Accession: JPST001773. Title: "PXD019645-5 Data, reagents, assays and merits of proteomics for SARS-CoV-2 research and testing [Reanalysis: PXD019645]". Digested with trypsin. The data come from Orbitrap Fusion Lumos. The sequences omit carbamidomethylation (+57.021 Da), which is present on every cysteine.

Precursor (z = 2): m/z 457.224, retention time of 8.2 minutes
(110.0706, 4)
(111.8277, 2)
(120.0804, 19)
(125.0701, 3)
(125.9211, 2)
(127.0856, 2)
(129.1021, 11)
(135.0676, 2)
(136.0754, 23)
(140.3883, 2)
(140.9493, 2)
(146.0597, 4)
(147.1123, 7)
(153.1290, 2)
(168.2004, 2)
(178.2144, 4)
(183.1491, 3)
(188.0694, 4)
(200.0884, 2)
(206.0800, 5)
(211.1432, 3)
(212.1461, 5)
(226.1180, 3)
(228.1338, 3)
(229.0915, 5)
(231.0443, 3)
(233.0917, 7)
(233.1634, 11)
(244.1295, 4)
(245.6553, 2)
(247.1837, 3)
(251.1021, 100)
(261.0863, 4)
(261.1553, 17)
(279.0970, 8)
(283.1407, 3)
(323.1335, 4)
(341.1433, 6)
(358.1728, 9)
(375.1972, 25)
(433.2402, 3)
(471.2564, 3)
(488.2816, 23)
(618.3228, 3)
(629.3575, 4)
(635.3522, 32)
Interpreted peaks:
120.0804 → imm. F
129.1021 → y1-H2O
136.0754 → imm. Y
147.1123 → y1
228.1338 → internal LN
229.0915 → internal NN
244.1295 → y2-NH3
251.1021 → a2
261.0863 → b2-H2O
261.1553 → y2
279.0970 → b2
358.1728 → y3-NH3
375.1972 → y3
471.2564 → y4-NH3
488.2816 → y4
618.3228 → y5-NH3
635.3522 → y5
Matches: {"DYFLNNK": "secure, 99%"}
PTMs: none; Molecular formula: C42H60N10O13; Calculated monoisotopic mass: 912.4341 Da; Matched intensity: 74%; Bonds covered: 5 of 6; Observed mass: 912.433 Da